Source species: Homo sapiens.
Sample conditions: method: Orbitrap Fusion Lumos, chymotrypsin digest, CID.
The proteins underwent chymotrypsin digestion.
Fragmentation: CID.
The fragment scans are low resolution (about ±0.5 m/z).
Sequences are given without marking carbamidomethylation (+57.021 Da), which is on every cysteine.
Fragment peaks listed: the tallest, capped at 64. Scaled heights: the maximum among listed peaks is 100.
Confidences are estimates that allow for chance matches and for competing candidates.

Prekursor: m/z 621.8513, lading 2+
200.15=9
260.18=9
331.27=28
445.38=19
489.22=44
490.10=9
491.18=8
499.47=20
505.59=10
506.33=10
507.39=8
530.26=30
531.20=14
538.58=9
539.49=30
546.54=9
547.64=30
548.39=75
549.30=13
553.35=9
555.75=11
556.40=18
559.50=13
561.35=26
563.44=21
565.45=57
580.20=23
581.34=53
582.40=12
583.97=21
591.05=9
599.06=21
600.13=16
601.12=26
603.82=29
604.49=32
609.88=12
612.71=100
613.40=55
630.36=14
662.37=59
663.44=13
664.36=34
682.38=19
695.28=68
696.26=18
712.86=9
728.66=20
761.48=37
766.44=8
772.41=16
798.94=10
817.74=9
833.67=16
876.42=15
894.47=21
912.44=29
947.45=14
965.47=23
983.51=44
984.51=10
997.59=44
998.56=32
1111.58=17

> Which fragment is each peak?
m/z 612.71: parent-H2O++
m/z 662.37: y6+
m/z 581.34: b5+
m/z 983.51: b9+
m/z 761.48: y7+
m/z 664.36: b6-H2O+
m/z 912.44: b8+
m/z 331.27: y3+
m/z 561.35: y5+
m/z 965.47: b9-H2O+
m/z 894.47: b8-H2O+
m/z 445.38: y8++
m/z 682.38: b6+
m/z 1111.58: b10+
m/z 663.44: y6+ isotope
m/z 582.40: b5+ isotope
m/z 984.51: b9+ isotope
m/z 260.18: y2+
m/z 553.35: a5+
m/z 766.44: b7-NH3+

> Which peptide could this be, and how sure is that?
{"[Gln->pyro-Glu]-QLEKVTTEAKL": "almost certain"}

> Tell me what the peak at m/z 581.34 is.
m/z 581.34 is b5+: the first 5 residues (QLEKV), charge 1+.

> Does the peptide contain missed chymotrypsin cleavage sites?
The count is 1, after L2.